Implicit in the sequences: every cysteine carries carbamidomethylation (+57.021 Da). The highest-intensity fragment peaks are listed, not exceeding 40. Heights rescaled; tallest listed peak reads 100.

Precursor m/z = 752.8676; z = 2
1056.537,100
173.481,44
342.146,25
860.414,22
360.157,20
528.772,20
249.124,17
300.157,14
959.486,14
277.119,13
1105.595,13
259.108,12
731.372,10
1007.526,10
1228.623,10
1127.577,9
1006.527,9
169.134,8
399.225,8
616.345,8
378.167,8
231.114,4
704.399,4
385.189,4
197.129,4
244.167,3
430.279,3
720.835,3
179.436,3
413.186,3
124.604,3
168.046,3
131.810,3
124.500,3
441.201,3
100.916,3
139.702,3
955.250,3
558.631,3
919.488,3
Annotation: 430.279 y(4), 616.345 y(6), 731.372 y(7), 860.414 y(8), 959.486 y(9), 1056.537 y(10), 528.772 y(10) 2+, 1127.577 y(11), 1228.623 y(12), 277.119 b(2), 378.167 b(3), 259.108 b(2)-H2O, 360.157 b(3)-H2O, 249.124 a(2), 169.134 PV-CO internal, 197.129 PV internal, 441.201 PVED internal
Top hit: EFTAPVEDADLAAR
Confidence: 0.99
Other contenders: nothing close
Modifications: none; Monoisotopic mass: 1503.7205 Da; Precursor error: +0.1 ppm; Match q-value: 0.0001; Organism: Nitratidesulfovibrio vulgaris
Likely also present: ADLVVSSQPISYPK, charge 2, m/z 752.41; its peaks: 244.167 y(2), 300.157 b(3), 399.225 b(4), 704.399 y(6), 919.488 y(8), 1006.527 y(9), 1105.595 y(10)

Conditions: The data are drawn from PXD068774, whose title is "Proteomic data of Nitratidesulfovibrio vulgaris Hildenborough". The sample comes from Nitratidesulfovibrio vulgaris str. Hildenborough. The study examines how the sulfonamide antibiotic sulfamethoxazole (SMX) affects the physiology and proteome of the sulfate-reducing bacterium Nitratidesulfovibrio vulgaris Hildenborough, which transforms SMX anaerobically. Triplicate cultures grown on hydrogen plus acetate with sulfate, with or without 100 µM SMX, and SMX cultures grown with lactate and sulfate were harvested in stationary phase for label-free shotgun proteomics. Experimental condition: strain: Hildenborough DSM 644; material: whole cell pellet; treatment: no sulfamethoxazole; dose: 0 µM; medium: hydrogen, acetate, sulfate; time: day 31, late stationary phase; extract: tryptic digest of crude extract. Protein digestion was performed with trypsin. For these measurements the instrument was Orbitrap Fusion and fragmentation was done by HCD.